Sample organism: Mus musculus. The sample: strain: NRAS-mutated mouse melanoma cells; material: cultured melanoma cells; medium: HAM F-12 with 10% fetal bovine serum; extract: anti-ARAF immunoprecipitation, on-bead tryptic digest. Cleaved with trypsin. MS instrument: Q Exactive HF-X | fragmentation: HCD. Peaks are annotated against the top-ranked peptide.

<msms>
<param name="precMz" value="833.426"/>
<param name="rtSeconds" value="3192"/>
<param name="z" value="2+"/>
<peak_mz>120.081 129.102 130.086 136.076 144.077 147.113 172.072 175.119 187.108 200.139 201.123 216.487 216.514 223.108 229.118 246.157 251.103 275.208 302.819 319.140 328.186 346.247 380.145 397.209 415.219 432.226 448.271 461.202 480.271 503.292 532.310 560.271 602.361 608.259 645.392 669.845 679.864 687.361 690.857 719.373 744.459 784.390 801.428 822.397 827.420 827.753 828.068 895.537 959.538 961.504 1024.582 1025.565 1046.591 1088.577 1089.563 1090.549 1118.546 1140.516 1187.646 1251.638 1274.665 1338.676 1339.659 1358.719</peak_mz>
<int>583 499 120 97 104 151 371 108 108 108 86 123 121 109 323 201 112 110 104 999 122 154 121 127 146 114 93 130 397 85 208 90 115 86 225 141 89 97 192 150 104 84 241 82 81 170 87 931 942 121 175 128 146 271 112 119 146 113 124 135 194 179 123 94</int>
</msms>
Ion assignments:
175.119  y1
246.157  y2
503.292  y4
602.361  y5
959.538  y8
480.271  y8++
1088.577  y9
1251.638  y10
1338.676  y11
669.845  y11++
719.373  y12++
229.118  b2
328.186  b3
415.219  b4
895.537  y8-CH4SO
448.271  y8-CH4SO++
1024.582  y9-CH4SO
1187.646  y10-CH4SO
397.209  b4-H2O
560.271  b5-H2O
201.123  a2
801.428  precursor-CH4SO++
380.145  internal-SYE
136.076  imm. Y
Putative IDs: {"LDVSYEPM[+15.9949]IVKEAR": "99%"}
Modifications: oxidation on M8 | Chemical formula: C73H120N18O24S | Intensity explained: 44% | Cleavages seen: 9 of 13 | Source protein: E3 ubiquitin-protein ligase MYCBP2 (Mycbp2, Q7TPH6) | Neutral mass: 1664.837 Da | Stretches of unproven order: L1-D2, P7-I9, K11-E12